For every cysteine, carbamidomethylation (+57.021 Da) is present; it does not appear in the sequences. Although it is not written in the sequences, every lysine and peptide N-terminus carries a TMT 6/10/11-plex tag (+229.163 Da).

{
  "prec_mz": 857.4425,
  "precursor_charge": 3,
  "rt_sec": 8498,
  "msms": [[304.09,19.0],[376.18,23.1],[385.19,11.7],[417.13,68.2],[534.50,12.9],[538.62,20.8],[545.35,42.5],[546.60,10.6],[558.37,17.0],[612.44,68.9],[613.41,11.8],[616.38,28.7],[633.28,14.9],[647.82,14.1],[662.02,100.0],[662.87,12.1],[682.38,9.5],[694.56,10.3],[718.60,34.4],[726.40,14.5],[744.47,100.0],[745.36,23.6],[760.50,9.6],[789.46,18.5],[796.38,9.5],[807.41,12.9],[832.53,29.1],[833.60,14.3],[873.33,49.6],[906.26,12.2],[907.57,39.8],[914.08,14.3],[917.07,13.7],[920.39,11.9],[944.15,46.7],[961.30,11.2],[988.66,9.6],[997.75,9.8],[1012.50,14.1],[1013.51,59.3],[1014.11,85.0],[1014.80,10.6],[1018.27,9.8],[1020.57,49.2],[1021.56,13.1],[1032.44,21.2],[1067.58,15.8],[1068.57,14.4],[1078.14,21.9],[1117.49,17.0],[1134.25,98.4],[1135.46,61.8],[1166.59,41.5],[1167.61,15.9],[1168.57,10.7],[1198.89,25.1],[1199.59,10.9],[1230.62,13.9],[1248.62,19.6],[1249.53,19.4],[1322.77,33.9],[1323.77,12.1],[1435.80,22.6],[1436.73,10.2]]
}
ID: SLGASVYCVGVLDFEQAQLER (very strong, 99%)
PTMs: only the fixed ones; Calculated monoisotopic mass: 2569.3049 Da; Precursor error: +0.3 ppm; Bonds covered: 14 of 20; Organism: Homo sapiens; Observed mass: 2569.306 Da; Order not shown by the fragments: S1-A4, S5-Y7, E15-Q16
Ions assigned:
304.09 → y(2)
417.13 → y(3)
545.35 → y(4)
558.37 → b(4)
612.44 → b(10)^2
616.38 → y(5)
662.02 → b(11)^2
718.60 → b(12)^2
726.40 → y(6)-H2O or b(6)-H2O
744.47 → y(6) or b(6)
832.53 → y(14)^2
873.33 → y(7)
907.57 → b(7)
914.08 → y(15)^2 or b(15)^2
1013.51 → b(17)^2
1020.57 → y(8)
1021.56 → y(8) M+1
1067.58 → b(8)
1134.25 → b(19)^2
1166.59 → b(9)
1167.61 → b(9) M+1
1198.89 → b(20)^2
1230.62 → y(10)-H2O
1248.62 → y(10)
1249.53 → y(10) M+1
1322.77 → b(11)
1323.77 → b(11) M+1
1435.80 → b(12)
1436.73 → b(12) M+1

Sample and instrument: The sample derives from Homo sapiens. Digestion enzyme: trypsin. MS/MS on Orbitrap Fusion, fragmentation by CID. Fragments were measured at unit resolution, so match them within 0.5 m/z.